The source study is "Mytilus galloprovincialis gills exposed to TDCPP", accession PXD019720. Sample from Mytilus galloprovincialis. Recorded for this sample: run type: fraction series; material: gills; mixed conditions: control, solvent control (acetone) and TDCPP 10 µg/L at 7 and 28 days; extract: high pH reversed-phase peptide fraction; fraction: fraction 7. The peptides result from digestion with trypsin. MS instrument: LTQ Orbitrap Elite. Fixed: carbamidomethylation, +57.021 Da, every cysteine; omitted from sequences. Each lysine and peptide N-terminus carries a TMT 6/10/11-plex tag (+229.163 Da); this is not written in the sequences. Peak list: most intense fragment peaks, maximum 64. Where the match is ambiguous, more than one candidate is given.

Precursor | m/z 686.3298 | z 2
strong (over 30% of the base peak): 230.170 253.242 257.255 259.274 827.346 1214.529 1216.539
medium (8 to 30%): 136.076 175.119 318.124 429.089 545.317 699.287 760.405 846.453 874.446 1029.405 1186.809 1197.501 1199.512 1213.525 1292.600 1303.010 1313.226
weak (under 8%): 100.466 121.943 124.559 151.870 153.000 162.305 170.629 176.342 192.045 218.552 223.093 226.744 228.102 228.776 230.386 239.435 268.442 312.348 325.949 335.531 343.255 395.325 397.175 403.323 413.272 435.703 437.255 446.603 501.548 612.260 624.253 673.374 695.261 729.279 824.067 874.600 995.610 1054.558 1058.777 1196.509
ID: LSDQSNYCR [0.99]
Modified residues: only the fixed ones
Calculated mass: 1370.6452 Da
Mass error: -0.1 ppm
Share of listed intensity explained: 29%
Stretches of unproven order: S2-D3, Y7-C8
Labelled peaks: 827.346 [y_6], 230.170 [tag ion], 874.446 [b_6], 1029.405 [y_8], 318.124 [y_2-NH3], 136.076 [imm(Y)], 175.119 [y_1], 545.317 [b_3], 846.453 [a_6], 760.405 [b_5], 699.287 [y_5], 673.374 [b_4], 612.260 [y_4], 343.255 [b_1]